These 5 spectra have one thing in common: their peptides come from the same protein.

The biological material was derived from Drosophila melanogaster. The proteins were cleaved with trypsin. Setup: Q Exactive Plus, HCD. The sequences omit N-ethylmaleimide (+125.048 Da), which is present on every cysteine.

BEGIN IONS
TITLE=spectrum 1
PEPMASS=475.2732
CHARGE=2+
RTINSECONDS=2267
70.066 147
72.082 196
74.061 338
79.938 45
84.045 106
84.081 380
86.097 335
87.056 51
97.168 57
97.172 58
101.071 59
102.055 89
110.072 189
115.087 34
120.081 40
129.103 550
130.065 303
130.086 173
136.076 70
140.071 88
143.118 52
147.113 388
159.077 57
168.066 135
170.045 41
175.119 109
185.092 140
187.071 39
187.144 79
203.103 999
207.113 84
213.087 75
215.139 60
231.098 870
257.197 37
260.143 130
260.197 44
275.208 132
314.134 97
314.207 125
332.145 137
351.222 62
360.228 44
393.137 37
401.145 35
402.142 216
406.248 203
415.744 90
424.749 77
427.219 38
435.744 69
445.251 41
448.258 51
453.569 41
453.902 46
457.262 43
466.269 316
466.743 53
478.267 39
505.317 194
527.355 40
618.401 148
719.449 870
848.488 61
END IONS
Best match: TETLVMKK, probability 0.99
Annotation: 203.10 [a2+], 231.10 [b2+], 719.45 [y6+], 129.10 [y1-H2O+], 147.11 [y1+], 84.08 [immonium K-NH3], 74.06 [a1+], 86.10 [immonium L/I], 466.27 [prec-H2O++], 406.25 [y3+], 72.08 [immonium V], 505.32 [y4+], 130.09 [y1-NH3+], 618.40 [y5+], 332.15 [b3+], 275.21 [y2+], 260.14 [int MK], 314.21 [int TLV], 84.05 [immonium E-H2O], 314.13 [b3-H2O+], 415.74 [y7-H2O++], 102.06 [immonium E], 187.14 [int TL-CO], 424.75 [y7++], 213.09 [b2-H2O+], 351.22 [y6-H2O++], 848.49 [y7+], 215.14 [int TL], 360.23 [y6++], 445.25 [int TLVM], 427.22 [b4-H2O+], 257.20 [y2-H2O+]

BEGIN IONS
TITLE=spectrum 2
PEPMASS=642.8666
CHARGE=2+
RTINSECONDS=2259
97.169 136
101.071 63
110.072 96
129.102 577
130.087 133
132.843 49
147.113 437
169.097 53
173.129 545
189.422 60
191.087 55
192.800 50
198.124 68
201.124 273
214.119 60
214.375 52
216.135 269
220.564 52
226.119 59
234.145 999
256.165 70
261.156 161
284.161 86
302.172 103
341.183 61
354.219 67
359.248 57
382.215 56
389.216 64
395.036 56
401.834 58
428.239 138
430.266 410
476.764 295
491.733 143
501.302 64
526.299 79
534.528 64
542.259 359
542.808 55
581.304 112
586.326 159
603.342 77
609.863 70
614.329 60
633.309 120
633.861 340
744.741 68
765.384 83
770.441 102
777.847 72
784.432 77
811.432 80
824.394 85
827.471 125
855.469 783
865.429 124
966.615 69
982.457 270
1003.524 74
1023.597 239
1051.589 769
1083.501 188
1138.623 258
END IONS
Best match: LSGTRPATAPVSK, probability 0.99
Annotation: 234.15 [y2+], 855.47 [b9+], 1051.59 [b11+], 129.10 [y1-H2O+], 173.13 [a2+], 147.11 [y1+], 430.27 [y4+], 633.86 [prec-H2O++], 476.76 [b10++], 201.12 [b2+], 216.14 [y2-H2O+], 1138.62 [b12+], 1023.60 [a11+], 586.33 [y12++], 428.24 [b9++], 130.09 [y1-NH3+], 827.47 [a9+], 770.44 [y8+], 284.16 [int PVS], 526.30 [b11++], 784.43 [b8+], 501.30 [y5+], 341.18 [b4-H2O+], 542.81 [y11++], 169.10 [int PA]

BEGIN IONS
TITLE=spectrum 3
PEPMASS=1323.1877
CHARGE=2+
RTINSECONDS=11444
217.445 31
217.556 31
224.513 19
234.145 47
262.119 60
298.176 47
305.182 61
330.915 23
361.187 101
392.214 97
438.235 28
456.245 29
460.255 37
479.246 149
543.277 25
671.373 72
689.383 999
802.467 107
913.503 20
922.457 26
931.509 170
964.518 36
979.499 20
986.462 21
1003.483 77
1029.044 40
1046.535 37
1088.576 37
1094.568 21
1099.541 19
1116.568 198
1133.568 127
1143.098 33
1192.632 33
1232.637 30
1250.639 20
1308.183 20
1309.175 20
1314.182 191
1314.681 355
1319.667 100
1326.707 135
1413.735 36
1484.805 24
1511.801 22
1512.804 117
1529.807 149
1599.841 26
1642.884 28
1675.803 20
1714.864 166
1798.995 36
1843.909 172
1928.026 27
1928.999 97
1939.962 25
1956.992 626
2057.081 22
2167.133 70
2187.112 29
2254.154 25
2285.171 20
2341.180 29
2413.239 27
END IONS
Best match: NFVVEEERLPISVSDEIPLSSASK, probability 0.99
Annotation: 689.38 [y7+], 1956.99 [b17+], 1314.68 [prec-NH3++], 1116.57 [b9+], 1314.18 [prec-H2O++], 1843.91 [b16+], 931.51 [y9+], 1714.86 [b15+], 1529.81 [y15+], 479.25 [y5+], 1326.71 [b11+], 1133.57 [y11+], 1512.80 [b13+], 802.47 [y8+], 361.19 [b3+], 1319.67 [y13+], 392.21 [y4+], 1929.00 [a17+], 1003.48 [b8+], 671.37 [y7-H2O+], 2167.13 [b19+], 305.18 [y3+], 262.12 [b2+], 298.18 [int PIS], 234.15 [y2+], 1029.04 [y19++], 460.26 [b4+], 1046.54 [y10+], 1088.58 [a9+], 964.52 [y18++], 1413.74 [b12+], 1799.00 [y17+], 1143.10 [y21++], 1192.63 [y22++], 1232.64 [y12+], 456.25 [int PLSSA], 2341.18 [b21+], 1642.88 [y16+], 1928.03 [y18+], 922.46 [b16++], 1599.84 [b14+], 543.28 [int PLSSAS], 1939.96 [b17-NH3+], 2254.15 [b20+], 1484.81 [a13+], 1511.80 [y15-H2O+], 2057.08 [y19+], 986.46 [b8-NH3+], 913.50 [y9-H2O+], 2285.17 [y21+], 1099.54 [b9-NH3+]

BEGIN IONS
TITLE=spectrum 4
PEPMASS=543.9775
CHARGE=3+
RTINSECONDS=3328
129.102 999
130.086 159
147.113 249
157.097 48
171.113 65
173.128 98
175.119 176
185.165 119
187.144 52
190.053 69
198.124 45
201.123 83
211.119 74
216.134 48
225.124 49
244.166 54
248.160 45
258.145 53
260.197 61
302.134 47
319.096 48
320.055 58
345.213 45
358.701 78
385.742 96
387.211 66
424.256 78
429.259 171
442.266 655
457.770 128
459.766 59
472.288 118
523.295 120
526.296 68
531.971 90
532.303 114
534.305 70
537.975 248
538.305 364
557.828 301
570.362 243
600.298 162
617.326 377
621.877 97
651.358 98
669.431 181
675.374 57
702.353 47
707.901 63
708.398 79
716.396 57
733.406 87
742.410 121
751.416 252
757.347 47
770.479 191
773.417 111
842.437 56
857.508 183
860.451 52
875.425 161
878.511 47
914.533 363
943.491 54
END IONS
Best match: KSLSSNVGSTVKPPTK, probability 0.99
Annotation: 129.10 [y1-H2O+], 442.27 [y4+], 617.33 [b6+], 538.31 [prec-NH3+++], 914.53 [y9+], 751.42 [y15++], 147.11 [y1+], 537.98 [prec-H2O+++], 570.36 [y5+], 770.48 [y7+], 857.51 [y8+], 669.43 [y6+], 429.26 [y8++], 600.30 [b6-NH3+], 130.09 [y1-NH3+], 457.77 [y9++], 742.41 [b15++], 773.42 [b8+], 173.13 [int SL-CO], 651.36 [y13++], 385.74 [y7++], 733.41 [b15-H2O++], 201.12 [int SL], 708.40 [y14++ isotope], 358.70 [b7++], 424.26 [y4-H2O+], 387.21 [b8++], 707.90 [y14++], 716.40 [b7+], 842.44 [b9-H2O+], 943.49 [b10-H2O+], 860.45 [b9+], 216.13 [b2+], 157.10 [int VG], 345.21 [y3+], 198.12 [b2-H2O+], 248.16 [y2+]

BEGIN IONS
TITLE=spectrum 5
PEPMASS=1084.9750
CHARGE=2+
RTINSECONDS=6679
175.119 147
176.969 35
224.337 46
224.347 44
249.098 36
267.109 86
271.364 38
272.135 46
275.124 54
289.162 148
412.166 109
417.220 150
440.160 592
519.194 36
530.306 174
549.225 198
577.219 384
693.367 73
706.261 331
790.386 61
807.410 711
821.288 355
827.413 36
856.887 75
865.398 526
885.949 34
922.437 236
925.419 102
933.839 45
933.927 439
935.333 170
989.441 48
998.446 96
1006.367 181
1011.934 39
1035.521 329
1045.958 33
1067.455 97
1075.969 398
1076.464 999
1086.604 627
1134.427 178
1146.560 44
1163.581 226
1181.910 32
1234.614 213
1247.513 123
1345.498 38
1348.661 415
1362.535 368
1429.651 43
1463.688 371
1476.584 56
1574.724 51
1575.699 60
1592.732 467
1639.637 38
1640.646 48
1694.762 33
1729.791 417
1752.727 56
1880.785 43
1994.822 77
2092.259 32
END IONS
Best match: (+42.01)-MEHHEDNAQLDNYLQNR, probability 0.99
Annotation: 1076.46 [prec-NH3++], 807.41 [y6+], 440.16 [b3+], 865.40 [y14++], 1592.73 [y13+], 933.93 [y15++], 1729.79 [y14+], 1348.66 [y11+], 1075.97 [prec-H2O++], 577.22 [b4+], 1463.69 [y12+], 1362.54 [b11+], 821.29 [b6+], 706.26 [b5+], 1035.52 [y8+], 922.44 [y7+], 1163.58 [y9+], 1234.61 [y10+], 549.23 [a4+], 1006.37 [b8+], 1134.43 [b9+], 530.31 [y4+], 935.33 [b7+], 417.22 [y3+], 289.16 [y2+], 175.12 [y1+], 1247.51 [b10+], 412.17 [a3+], 925.42 [y15-NH3++], 998.45 [y16++], 267.11 [int EH], 1994.82 [b16+], 856.89 [y14-NH3++], 693.37 [y5+], 790.39 [y6-NH3+], 1575.70 [y13-NH3+], 1752.73 [b14+], 1476.58 [b12+], 275.12 [int HH], 1574.72 [y13-H2O+], 1640.65 [b13+ isotope], 989.44 [y16-H2O++], 272.14 [y2-NH3+], 1146.56 [y9-NH3+], 1880.79 [b15+], 1639.64 [b13+], 249.10 [int EH-H2O], 519.19 [int HHED]

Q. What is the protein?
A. 205 kDa microtubule-associated protein (Map205, P23226).

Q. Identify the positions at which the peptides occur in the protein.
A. MEHHEDNAQLDNYLQNR (1-17), NFVVEEERLPISVSDEIPLSSASK (690-713), TETLVMKK (819-826), KSLSSNVGSTVKPPTK (873-888), LSGTRPATAPVSK (889-901).

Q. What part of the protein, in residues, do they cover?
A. The peptides include 78 of the 1185 residues of the protein (7%).